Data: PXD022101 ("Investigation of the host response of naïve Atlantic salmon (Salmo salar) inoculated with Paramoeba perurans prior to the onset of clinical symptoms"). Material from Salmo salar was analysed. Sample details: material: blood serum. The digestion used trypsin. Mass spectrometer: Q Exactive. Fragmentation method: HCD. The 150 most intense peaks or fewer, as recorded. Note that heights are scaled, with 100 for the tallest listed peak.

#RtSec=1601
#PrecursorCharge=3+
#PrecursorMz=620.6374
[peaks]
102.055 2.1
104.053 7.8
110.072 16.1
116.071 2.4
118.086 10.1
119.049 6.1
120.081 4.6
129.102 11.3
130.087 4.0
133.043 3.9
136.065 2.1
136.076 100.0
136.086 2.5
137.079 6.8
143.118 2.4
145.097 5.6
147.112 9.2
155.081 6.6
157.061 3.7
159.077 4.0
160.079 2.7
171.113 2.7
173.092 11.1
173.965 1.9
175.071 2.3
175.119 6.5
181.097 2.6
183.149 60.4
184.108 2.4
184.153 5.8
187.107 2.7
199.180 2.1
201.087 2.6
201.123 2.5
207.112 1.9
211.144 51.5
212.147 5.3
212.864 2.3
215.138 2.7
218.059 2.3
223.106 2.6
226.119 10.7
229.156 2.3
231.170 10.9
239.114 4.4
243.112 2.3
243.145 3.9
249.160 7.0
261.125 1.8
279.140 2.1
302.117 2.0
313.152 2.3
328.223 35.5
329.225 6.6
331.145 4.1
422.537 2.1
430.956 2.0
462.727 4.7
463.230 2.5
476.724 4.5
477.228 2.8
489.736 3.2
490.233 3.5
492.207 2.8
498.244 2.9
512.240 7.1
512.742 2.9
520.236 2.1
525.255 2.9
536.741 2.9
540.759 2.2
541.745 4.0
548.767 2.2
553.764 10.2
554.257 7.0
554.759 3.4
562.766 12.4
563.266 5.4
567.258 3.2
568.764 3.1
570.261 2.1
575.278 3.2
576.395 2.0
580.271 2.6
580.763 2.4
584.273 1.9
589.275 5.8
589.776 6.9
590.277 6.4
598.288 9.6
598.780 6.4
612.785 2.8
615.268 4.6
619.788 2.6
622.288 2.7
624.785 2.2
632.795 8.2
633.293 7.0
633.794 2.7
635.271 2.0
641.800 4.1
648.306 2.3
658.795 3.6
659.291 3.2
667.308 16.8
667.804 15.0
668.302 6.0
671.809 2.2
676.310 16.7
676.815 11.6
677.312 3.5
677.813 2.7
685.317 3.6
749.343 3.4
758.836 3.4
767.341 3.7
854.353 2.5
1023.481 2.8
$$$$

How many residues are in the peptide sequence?
17 residues in total.

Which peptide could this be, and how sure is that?
1. NKHNQC[Carbamidomethyl]GIATASSYPLV (high, 99%)

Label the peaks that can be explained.
immonium H = 110.072; y1 = 118.086; immonium C(cam) = 133.043; immonium Y = 136.076; immonium Y isotope = 137.079; GI-CO internal = 143.118; AT-CO internal = 145.097; AT-H2O internal = 155.081; SS-H2O internal = 157.061; AS internal = 159.077; GI internal = 171.113; AT internal = 173.092; SS internal = 175.071; PL-CO internal = 183.149; PL-CO internal isotope = 184.153; PL internal = 211.144; PL internal isotope = 212.147; C[Carbamidomethyl]G internal = 218.059; b2-NH3 = 226.119; y2 = 231.170; b4-NH3 2+ = 239.114; b2 = 243.145; YP internal = 261.125; y3 = 328.223; y3 isotope = 329.225; C[Carbamidomethyl]GI internal = 331.145; b8 2+ = 476.724; b8 2+ isotope = 477.228; b9 2+ = 512.240; b9 2+ isotope = 512.742; b10-H2O 2+ = 553.764; b10-NH3 2+ = 554.257; b10-NH3 2+ isotope = 554.759; b10 2+ = 562.766; b10 2+ isotope = 563.266; b11-H2O 2+ = 589.275; b11-NH3 2+ = 589.776; b11-NH3 2+ isotope = 590.277; b11 2+ = 598.288; b12-H2O 2+ = 632.795; b12-H2O 2+ isotope = 633.293; b12-H2O 2+ 2nd isotope = 633.794; b12 2+ = 641.800; b13-H2O 2+ = 676.310; b13-H2O 2+ isotope = 676.815; b13-H2O 2+ 2nd isotope = 677.312; b13-H2O 2+ 3rd isotope = 677.813; b13 2+ = 685.317; b9 = 1023.481

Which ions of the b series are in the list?
b2, b8, b9, b10, b11, b12 and b13.

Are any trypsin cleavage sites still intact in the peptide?
1, after K2.

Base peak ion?
At m/z 136.076: immonium Y, corresponding to the immonium ion of tyrosine.

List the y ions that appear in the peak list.
y1, y2 and y3.